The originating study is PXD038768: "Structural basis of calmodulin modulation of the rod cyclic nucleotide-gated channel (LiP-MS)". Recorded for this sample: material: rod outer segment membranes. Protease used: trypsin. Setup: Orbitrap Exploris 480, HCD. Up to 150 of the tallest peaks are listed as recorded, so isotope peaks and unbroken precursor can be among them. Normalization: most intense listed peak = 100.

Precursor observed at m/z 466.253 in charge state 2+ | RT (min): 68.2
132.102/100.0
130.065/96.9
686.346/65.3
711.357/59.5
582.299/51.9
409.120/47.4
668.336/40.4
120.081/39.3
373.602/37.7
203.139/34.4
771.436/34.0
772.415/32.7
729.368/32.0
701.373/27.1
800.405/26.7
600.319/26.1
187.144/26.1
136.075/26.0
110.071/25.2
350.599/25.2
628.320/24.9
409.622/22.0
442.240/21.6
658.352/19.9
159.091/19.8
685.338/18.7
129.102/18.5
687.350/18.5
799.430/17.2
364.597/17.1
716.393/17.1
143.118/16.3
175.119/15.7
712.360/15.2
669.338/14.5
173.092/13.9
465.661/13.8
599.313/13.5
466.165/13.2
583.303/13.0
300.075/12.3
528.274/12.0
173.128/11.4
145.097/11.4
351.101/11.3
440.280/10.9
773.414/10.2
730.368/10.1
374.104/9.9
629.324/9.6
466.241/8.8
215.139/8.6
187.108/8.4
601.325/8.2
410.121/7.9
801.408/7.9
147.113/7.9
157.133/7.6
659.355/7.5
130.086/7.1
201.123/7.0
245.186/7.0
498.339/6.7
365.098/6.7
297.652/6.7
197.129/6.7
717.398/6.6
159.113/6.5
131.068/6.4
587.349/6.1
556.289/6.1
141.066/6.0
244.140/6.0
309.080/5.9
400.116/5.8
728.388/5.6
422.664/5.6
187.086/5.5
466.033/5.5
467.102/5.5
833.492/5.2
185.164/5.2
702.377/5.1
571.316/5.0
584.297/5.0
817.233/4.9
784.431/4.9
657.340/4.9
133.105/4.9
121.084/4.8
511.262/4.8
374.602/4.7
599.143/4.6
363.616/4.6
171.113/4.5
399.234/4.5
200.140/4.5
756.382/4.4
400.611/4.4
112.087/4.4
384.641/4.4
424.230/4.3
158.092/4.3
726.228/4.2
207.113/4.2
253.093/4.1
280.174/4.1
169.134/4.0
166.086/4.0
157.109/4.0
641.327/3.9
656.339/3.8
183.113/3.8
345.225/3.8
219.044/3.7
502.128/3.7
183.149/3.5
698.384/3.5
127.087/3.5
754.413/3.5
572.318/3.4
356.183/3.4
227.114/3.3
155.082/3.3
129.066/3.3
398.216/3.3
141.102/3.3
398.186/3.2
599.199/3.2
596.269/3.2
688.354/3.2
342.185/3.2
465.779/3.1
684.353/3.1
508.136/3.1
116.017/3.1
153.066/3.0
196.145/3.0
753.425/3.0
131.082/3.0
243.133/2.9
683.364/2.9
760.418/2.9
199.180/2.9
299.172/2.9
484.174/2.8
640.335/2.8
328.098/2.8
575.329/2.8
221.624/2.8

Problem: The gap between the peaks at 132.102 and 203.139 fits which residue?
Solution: Delta = 71.037; match: alanine (A) (residue mass 71.037).

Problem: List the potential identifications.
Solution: RSPTWTAL
Confidence in the match: probable, 95%

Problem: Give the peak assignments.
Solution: 112.087 is imm(R-NH3); 132.102 is y1; 133.105 is y1 isotope; 159.091 is imm(W); 203.139 is y2; 221.624 is b4^2+; 227.114 is b2-NH3; 244.140 is b2; 356.183 is b6-H2O^2+; 424.230 is b4-H2O; 442.240 is b4; 628.320 is b5; 629.324 is b5 isotope; 701.373 is a6; 702.377 is a6 isotope; 711.357 is b6-H2O; 712.360 is b6-H2O isotope; 729.368 is b6; 730.368 is b6 isotope; 772.415 is a7; 773.414 is a7 isotope; 800.405 is b7; 801.408 is b7 isotope

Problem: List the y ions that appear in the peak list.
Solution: y1 and y2.

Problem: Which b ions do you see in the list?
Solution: b2, b4, b5, b6 and b7.

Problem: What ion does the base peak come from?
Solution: m/z 132.102 is identified as y1, representing the last residue (L), charge 1+.